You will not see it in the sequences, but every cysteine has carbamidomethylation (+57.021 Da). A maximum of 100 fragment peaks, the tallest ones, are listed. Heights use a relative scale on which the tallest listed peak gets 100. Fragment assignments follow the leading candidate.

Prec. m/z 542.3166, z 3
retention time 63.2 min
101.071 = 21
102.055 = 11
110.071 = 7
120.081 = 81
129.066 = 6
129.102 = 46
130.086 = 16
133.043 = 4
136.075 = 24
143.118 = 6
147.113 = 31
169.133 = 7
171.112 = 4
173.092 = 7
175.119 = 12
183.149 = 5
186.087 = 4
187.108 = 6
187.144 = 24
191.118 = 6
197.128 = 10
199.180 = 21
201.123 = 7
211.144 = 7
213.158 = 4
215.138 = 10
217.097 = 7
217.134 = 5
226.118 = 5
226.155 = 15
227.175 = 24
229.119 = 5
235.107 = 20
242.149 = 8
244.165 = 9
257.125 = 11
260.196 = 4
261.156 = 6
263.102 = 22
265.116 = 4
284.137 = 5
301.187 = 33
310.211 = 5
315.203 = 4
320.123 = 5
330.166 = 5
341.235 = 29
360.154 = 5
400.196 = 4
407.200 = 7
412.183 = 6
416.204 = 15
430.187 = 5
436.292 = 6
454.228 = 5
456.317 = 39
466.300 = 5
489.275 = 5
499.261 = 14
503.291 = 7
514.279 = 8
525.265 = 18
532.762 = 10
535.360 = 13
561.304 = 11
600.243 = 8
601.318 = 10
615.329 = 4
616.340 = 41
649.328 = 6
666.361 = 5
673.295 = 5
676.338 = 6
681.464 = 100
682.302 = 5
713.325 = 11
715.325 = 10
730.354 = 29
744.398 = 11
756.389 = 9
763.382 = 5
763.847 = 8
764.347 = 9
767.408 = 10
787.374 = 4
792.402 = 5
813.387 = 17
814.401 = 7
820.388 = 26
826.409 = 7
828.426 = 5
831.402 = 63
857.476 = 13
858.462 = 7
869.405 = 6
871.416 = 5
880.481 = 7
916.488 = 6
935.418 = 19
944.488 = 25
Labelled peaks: 147.113 y1, 456.317 y4, 681.464 y6, 341.235 y6^2+, 514.279 b4, 615.329 b5, 730.354 b6, 831.402 b7, 416.204 b7^2+, 944.488 b8, 129.102 y1-H2O, 130.086 y1-NH3, 713.325 b6-NH3, 767.408 b7-CH4SO, 813.387 b7-H2O, 407.200 b7-H2O^2+, 880.481 b8-CH4SO, 916.488 a8, 310.211 internal PLV, 330.166 internal ITD, 436.292 internal IPKP, 535.360 internal PKPLV
Candidate: M(+15.99)RPITDTIPKPLVK, probability 0.90
Explained intensity: 37%
Precursor neutral mass: 1623.928 Da

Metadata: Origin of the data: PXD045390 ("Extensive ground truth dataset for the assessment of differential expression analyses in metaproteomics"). Proteins were cut into peptides with trypsin. The mass spectrometer used was Orbitrap Exploris 480, with HCD as the fragmentation method.